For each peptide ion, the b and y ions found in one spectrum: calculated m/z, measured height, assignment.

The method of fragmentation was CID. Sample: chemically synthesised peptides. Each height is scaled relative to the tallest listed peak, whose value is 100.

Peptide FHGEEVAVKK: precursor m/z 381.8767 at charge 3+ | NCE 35
445.313 , 100 (y4)
430.248 , 88 (y8++)
600.241 , 67 (b5)
272.694 , 59 (y5++)
285.135 , 56 (b2)
374.276 , 41 (y3)
498.777 , 27 (y9++)
223.160 , 25 (y4++)
499.259 , 25 (b9++)
699.310 , 17 (b6)
350.158 , 14 (b6++)
544.382 , 10 (y5)
471.199 , 9 (b4)
300.624 , 8 (b5++)
275.208 , 8 (y2)
337.216 , 8 (y6++)
147.113 , 7 (y1)
187.642 , 6 (y3++)
673.424 , 4 (y6)
143.071 , 4 (b2++)
770.347 , 4 (b7)
869.415 , 4 (b8)
435.211 , 2 (b8++)
342.156 , 2 (b3)
401.737 , 1 (y7++)
385.677 , 1 (b7++)
236.103 , 1 (b4++)
859.488 , 1 (y8)
138.108 , 1 (y2++)

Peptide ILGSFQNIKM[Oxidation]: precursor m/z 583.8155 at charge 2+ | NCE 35
940.456 , 100 (y8)
294.148 , 33 (y2)
527.273 , 27 (y9++)
873.483 , 25 (b8)
227.175 , 20 (b2)
1001.578 , 20 (b9)
470.731 , 18 (y8++)
521.275 , 16 (y4)
796.402 , 16 (y6)
649.334 , 12 (y5)
883.434 , 9 (y7)
518.297 , 8 (b5)
407.232 , 7 (y3)
646.356 , 5 (b6)
284.197 , 4 (b3)
760.399 , 4 (b7)
371.229 , 4 (b4)
1053.540 , 3 (y9)
398.705 , 2 (y6++)
166.053 , 2 (y1)
501.293 , 1 (b9++)
442.221 , 1 (y7++)
325.171 , 1 (y5++)

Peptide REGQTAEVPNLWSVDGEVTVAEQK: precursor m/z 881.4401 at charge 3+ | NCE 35
1120.053 , 100 (b21++)
1075.527 , 84 (y10)
675.367 , 52 (y6)
871.427 , 42 (b8)
475.251 , 36 (y4)
934.942 , 34 (b17++)
960.500 , 34 (y9)
1261.627 , 29 (y12)
841.910 , 28 (b15++)
774.436 , 27 (y7)
574.320 , 25 (y5)
1036.021 , 25 (y19++)
984.477 , 23 (b18++)
772.358 , 20 (b7)
1174.595 , 18 (y11)
404.214 , 17 (y3)
598.307 , 17 (b11++)
691.347 , 17 (b12++)
935.981 , 16 (y17++)
837.920 , 16 (y15++)
1035.000 , 16 (b19++)
724.357 , 16 (y13++)
734.863 , 14 (b13++)
1195.607 , 14 (b11)
870.421 , 13 (b16++)
903.478 , 10 (y8)
1082.522 , 9 (b10)
1447.706 , 7 (y13)
1381.686 , 7 (b12)
1086.545 , 6 (y20++)
780.899 , 5 (y14++)
572.279 , 5 (b5)
1150.574 , 4 (y21++)
541.765 , 4 (b10++)
275.171 , 4 (y2)
631.317 , 4 (y12++)
452.243 , 3 (y8++)
538.267 , 3 (y10++)
643.316 , 3 (b6)
1771.886 , 3 (y16)
1179.085 , 2 (y22++)
471.231 , 2 (b4)
1243.606 , 2 (y23++)
436.217 , 2 (b8++)
1567.786 , 2 (b14)
343.172 , 2 (b3)
1468.718 , 1 (b13)
968.480 , 1 (b9)
1682.813 , 1 (b15)
1560.790 , 1 (y14)
286.151 , 1 (b2)

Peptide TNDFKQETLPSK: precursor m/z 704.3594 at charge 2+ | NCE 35
331.125 , 100 (b3)
331.198 , 100 (y3)
1077.521 , 77 (b9)
1077.594 , 77 (y9)
802.430 , 32 (y7)
539.264 , 31 (b9++)
539.301 , 31 (y9++)
596.814 , 29 (y10++)
930.525 , 28 (y8)
674.372 , 21 (y6)
545.329 , 18 (y5)
444.282 , 14 (y4)
863.389 , 14 (b7)
1192.621 , 12 (y10)
653.836 , 11 (y11++)
478.193 , 9 (b4)
734.347 , 8 (b6)
964.437 , 8 (b8)
234.145 , 7 (y2)
216.098 , 5 (b2)
465.766 , 5 (y8++)
606.288 , 3 (b5)
1261.606 , 3 (b11)
1174.574 , 2 (b10)
631.307 , 1 (b11++)
432.198 , 1 (b7++)
482.722 , 1 (b8++)
1306.664 , 1 (y11)
401.719 , 1 (y7++)

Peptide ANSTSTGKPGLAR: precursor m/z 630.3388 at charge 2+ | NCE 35
513.314 , 100 (y5)
537.799 , 42 (y11++)
698.431 , 30 (y7)
886.510 , 27 (y9)
799.478 , 24 (y8)
494.283 , 18 (y10++)
594.820 , 14 (y12++)
747.363 , 12 (b8)
641.409 , 9 (y6)
1074.590 , 6 (y11)
443.759 , 6 (y9++)
987.558 , 6 (y10)
416.262 , 4 (y4)
1085.559 , 4 (b12)
562.247 , 3 (b6)
246.156 , 2 (y2)
400.243 , 2 (y8++)
273.119 , 2 (b3)
374.167 , 2 (b4)
374.185 , 2 (b8++)
1014.521 , 2 (b11)
321.208 , 2 (y6++)
186.087 , 2 (b2)
359.240 , 1 (y3)
844.416 , 1 (b9)
619.268 , 1 (b7)
349.719 , 1 (y7++)
543.283 , 1 (b12++)
461.199 , 1 (b5)
901.437 , 1 (b10)
451.222 , 1 (b10++)

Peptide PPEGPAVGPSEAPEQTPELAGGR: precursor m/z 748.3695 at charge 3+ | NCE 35
1089.521 , 100 (b12)
699.378 , 87 (y7)
577.794 , 73 (y11++)
648.335 , 59 (b7)
705.357 , 43 (b8)
721.350 , 40 (y14++)
960.477 , 28 (y20++)
677.833 , 21 (y13++)
800.426 , 21 (y8)
928.485 , 20 (y9)
1154.580 , 19 (y11)
1018.484 , 17 (b11)
602.326 , 17 (y6)
613.312 , 13 (y12++)
464.746 , 13 (y9++)
473.283 , 12 (y5)
549.267 , 9 (b6)
350.193 , 9 (y7++)
360.199 , 8 (y4)
1544.723 , 7 (b16)
1057.527 , 6 (y10)
289.162 , 5 (y3)
889.441 , 5 (b10)
1315.616 , 4 (b14)
381.177 , 4 (b4)
1073.524 , 4 (y22++)
478.230 , 4 (b5)
847.921 , 4 (y17++)
883.439 , 4 (y18++)
324.155 , 4 (b3)
529.267 , 3 (y10++)
1225.617 , 3 (y12)
1186.574 , 3 (b13)
802.409 , 2 (b9)
769.876 , 2 (y15++)
237.145 , 1 (y5++)
1443.675 , 1 (b15)
232.140 , 1 (y2)

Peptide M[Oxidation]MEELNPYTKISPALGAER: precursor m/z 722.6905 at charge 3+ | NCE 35
713.394 , 100 (y7)
944.494 , 41 (y17++)
800.426 , 35 (y8)
683.823 , 18 (b11++)
758.910 , 13 (y14++)
879.973 , 10 (y16++)
432.220 , 10 (y4)
650.252 , 10 (b5)
627.281 , 10 (b10++)
545.304 , 9 (y5)
653.362 , 7 (y12++)
616.341 , 7 (y6)
913.510 , 6 (y9)
400.717 , 6 (y8++)
996.476 , 6 (b18++)
815.452 , 6 (y15++)
521.306 , 5 (y10++)
357.201 , 5 (y7++)
537.168 , 5 (b4)
811.384 , 5 (b14++)
1024.411 , 4 (b8)
764.295 , 4 (b6)
1125.459 , 4 (b9)
1010.014 , 4 (y18++)
931.955 , 3 (b17++)
1041.605 , 3 (y10)
775.865 , 3 (b13++)
1253.554 , 3 (b10)
279.083 , 2 (b2)
375.199 , 2 (y3)
1453.670 , 2 (b12)
1366.638 , 2 (b11)
457.259 , 2 (y9++)
408.126 , 1 (b3)
1142.653 , 1 (y11)
304.162 , 1 (y2)
273.156 , 1 (y5++)
727.339 , 1 (b12++)
1305.716 , 1 (y12)
1402.769 , 1 (y13)
216.614 , 1 (y4++)

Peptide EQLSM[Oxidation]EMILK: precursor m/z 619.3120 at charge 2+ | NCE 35
867.431 , 100 (y7)
490.761 , 48 (y8++)
260.197 , 43 (y2)
980.516 , 41 (y8)
373.281 , 36 (y3)
633.364 , 33 (y5)
780.399 , 27 (y6)
504.321 , 18 (y4)
1091.511 , 11 (b9)
258.108 , 8 (b2)
978.427 , 8 (b8)
605.260 , 6 (b5)
434.219 , 5 (y7++)
371.193 , 4 (b3)
734.303 , 4 (b6)
554.791 , 2 (y9++)
865.343 , 2 (b7)
1108.574 , 2 (y9)
317.186 , 1 (y5++)

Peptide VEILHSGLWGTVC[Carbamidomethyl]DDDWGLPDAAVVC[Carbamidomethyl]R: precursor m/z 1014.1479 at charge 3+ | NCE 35
887.440 , 100 (y8)
1077.502 , 39 (b19++)
992.449 , 30 (b17++)
1057.546 , 25 (y10)
899.409 , 15 (b16++)
924.406 , 13 (y16++)
1003.441 , 10 (y18++)
1035.562 , 10 (b9)
849.483 , 9 (b8)
1000.524 , 9 (y9)
1096.480 , 9 (y19++)
675.361 , 8 (y6)
874.872 , 8 (y15++)
784.382 , 7 (b14++)
533.286 , 7 (y4)
1433.662 , 6 (b26++)
1452.730 , 5 (b13)
444.224 , 5 (y8++)
1153.022 , 5 (y20++)
1243.625 , 5 (y11)
1193.631 , 5 (b11)
1254.579 , 5 (b23++)
434.218 , 4 (y3)
736.399 , 4 (b7)
737.343 , 4 (y13++)
974.930 , 4 (y17++)
1293.579 , 4 (y23++)
841.896 , 4 (b15++)
1292.700 , 4 (b12)
500.766 , 4 (y9++)
646.854 , 3 (b12++)
1092.584 , 3 (b10)
1181.533 , 3 (y21++)
790.388 , 3 (y7)
1473.679 , 3 (y13)
529.277 , 3 (y10++)
1183.542 , 3 (b21++)
604.324 , 3 (y5)
597.319 , 3 (b11++)
1748.737 , 2 (y15)
1797.811 , 2 (b16)
518.285 , 2 (b9++)
679.377 , 2 (b6)
592.345 , 2 (b5)
342.202 , 2 (b3)
1358.652 , 2 (y12)
1588.706 , 2 (y14)
1567.757 , 2 (b14)
622.316 , 2 (y11++)
1682.784 , 2 (b15)
546.795 , 1 (b10++)
335.150 , 1 (y2)
338.184 , 1 (y6++)
1406.663 , 1 (y25++)
340.192 , 1 (b6++)
455.286 , 1 (b4)
302.665 , 1 (y5++)
425.245 , 1 (b8++)
1983.891 , 1 (b17)

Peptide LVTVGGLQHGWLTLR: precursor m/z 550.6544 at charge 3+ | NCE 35
719.402 , 100 (y13++)
768.461 , 26 (b8)
768.936 , 26 (y14++)
619.344 , 14 (y11++)
668.878 , 11 (y12++)
213.160 , 8 (b2)
590.833 , 6 (y10++)
314.207 , 3 (b3)
688.414 , 2 (y5)
502.335 , 2 (y4)
413.276 , 2 (b4)
481.775 , 1 (b10++)
470.297 , 1 (b5)
441.751 , 1 (y7++)
574.814 , 1 (b11++)
505.780 , 1 (y8++)
631.356 , 1 (b12++)
562.322 , 1 (y9++)
389.251 , 1 (y3)
745.436 , 1 (y6)
738.422 , 1 (b14++)
453.264 , 1 (b9++)
882.494 , 1 (y7)
640.403 , 1 (b7)
962.542 , 1 (b10)
527.319 , 1 (b6)
681.880 , 1 (b13++)
373.221 , 1 (y6++)
195.129 , 1 (y3++)
1237.680 , 1 (y11)
175.119 , 1 (y1)
1148.621 , 1 (b11)
288.203 , 1 (y2)
1261.705 , 1 (b12)

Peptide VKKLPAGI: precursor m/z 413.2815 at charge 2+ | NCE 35
598.392 , 100 (y6)
363.747 , 41 (y7++)
357.213 , 38 (y4)
469.350 , 20 (b4)
356.266 , 17 (b3)
470.297 , 17 (y5)
726.487 , 13 (y7)
228.171 , 13 (b2)
347.734 , 11 (b7++)
637.440 , 10 (b6)
189.123 , 6 (y2)
694.461 , 6 (b7)
319.223 , 4 (b6++)
566.402 , 2 (b5)
132.102 , 2 (y1)
260.160 , 2 (y3)
283.705 , 1 (b5++)
235.178 , 1 (b4++)

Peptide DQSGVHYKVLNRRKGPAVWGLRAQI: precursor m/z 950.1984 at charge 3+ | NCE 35
869.977 , 100 (b15++)
918.047 , 93 (y16++)
918.503 , 91 (b16++)
1295.758 , 87 (y12)
1167.663 , 85 (y11)
841.466 , 78 (b14++)
1295.217 , 73 (b23++)
726.433 , 66 (y13++)
777.418 , 56 (b13++)
1181.648 , 53 (b21++)
1181.690 , 53 (y20++)
915.432 , 53 (b8)
843.484 , 51 (y7)
861.505 , 48 (y15++)
1113.161 , 48 (y19++)
804.484 , 47 (y14++)
1110.642 , 42 (y10)
787.337 , 42 (b7)
1096.595 , 37 (b19++)
624.274 , 32 (b6)
1014.500 , 25 (b9)
1031.629 , 24 (y18++)
942.552 , 17 (y8)
1125.106 , 17 (b20++)
657.404 , 16 (y6)
648.383 , 16 (y12++)
1003.556 , 16 (b18++)
967.582 , 15 (y17++)
1397.728 , 14 (b12)
1241.627 , 14 (b11)
1127.584 , 9 (b10)
487.215 , 9 (b5)
487.299 , 9 (y4)
1303.251 , 9 (y23++)
1259.699 , 9 (b22++)
1259.735 , 9 (y22++)
600.383 , 7 (y5)
699.368 , 6 (b12++)
1451.859 , 5 (y13)
584.335 , 5 (y11++)
331.125 , 4 (b3)
331.198 , 4 (y3)
954.022 , 3 (b17++)
458.220 , 3 (b8++)
1231.224 , 3 (y21++)
555.825 , 2 (y10++)
394.172 , 1 (b7++)
1359.247 , 1 (b24++)
312.640 , 1 (b6++)
1553.830 , 1 (b13)
1681.924 , 1 (b14)
388.146 , 1 (b4)
564.296 , 1 (b10++)
1722.003 , 1 (y15)
422.245 , 1 (y7++)
329.206 , 1 (y6++)